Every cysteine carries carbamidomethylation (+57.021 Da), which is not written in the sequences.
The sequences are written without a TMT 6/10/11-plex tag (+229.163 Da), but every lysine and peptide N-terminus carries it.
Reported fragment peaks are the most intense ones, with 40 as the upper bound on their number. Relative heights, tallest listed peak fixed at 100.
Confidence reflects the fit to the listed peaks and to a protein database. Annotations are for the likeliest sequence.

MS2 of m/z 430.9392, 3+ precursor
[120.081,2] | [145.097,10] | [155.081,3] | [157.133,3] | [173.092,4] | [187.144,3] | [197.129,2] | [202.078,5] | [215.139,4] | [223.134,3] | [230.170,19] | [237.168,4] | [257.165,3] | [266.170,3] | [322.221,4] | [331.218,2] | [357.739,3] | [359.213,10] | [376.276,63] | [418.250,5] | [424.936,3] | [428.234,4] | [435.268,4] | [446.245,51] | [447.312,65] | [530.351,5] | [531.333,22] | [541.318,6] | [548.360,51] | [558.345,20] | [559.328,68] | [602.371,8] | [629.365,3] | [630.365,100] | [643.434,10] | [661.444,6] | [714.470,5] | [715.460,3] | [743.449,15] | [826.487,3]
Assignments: y1 (376.276) | y2 (447.312) | y3 (548.360) | y4 (661.444) | b1 (359.213) | b2 (446.245) | b3 (559.328) | b4 (630.365) | b5 (743.449) | y3-18 (530.351) | y3-17^2 (266.170) | y4-18 (643.434) | y4-18^2 (322.221) | y5-18 (714.470) | y5-17 (715.460) | y5-18^2 (357.739) | b2-18 (428.234) | b3-18 (541.318) | b6-18 (826.487) | a1 (331.218) | a2 (418.250) | a3 (531.333) | a4 (602.371) | parent-18^3 (424.936) | TA-28 internal (145.097) | TA-18 internal (155.081) | TA internal (173.092) | LT-28 internal (187.144) | LT-18 internal (197.129) | LT internal (215.139) | cleaved tag (230.170)
Matches:
1. ESIALTAK (high, 99%)
PTMs: only the fixed ones
Calculated monoisotopic mass: 1289.7960 Da
Error: -0.2 ppm
Backbone bonds with an ion: 7 of 7
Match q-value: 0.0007

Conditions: The origin of the sample is Chryseobacterium sp. P567. The sample: strain: WX1; material: cells; time: 24 h; medium: doxycycline degradation medium. Peptides were produced with trypsin as the protease. MS instrument: Orbitrap Exploris 480 | fragmentation: HCD.